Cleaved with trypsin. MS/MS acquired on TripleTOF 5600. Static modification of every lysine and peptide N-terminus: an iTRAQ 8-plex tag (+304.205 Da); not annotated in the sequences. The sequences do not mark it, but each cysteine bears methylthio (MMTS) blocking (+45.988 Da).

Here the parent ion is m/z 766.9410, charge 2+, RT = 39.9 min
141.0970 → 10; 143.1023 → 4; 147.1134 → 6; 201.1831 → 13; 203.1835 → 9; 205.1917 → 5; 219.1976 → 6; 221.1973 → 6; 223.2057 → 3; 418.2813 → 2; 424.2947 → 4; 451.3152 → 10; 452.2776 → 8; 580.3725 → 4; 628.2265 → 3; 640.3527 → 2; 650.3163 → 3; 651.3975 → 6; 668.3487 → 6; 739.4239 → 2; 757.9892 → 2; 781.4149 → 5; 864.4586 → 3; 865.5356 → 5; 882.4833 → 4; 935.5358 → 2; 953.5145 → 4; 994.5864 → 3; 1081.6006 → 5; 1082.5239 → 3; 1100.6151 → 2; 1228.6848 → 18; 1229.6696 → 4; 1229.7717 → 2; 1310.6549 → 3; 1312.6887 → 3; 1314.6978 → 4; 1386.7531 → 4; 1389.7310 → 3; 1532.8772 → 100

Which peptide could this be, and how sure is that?
FSELTAEK - secure, 99%

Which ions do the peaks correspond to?
y1+ = 451.3152, y3+ = 651.3975, y5+ = 865.5356, y6+ = 994.5864, y7+ = 1081.6006, b1+ = 452.2776, b3+ = 668.3487, b5+ = 882.4833, b6+ = 953.5145, a3+ = 640.3527, p+ = 1532.8772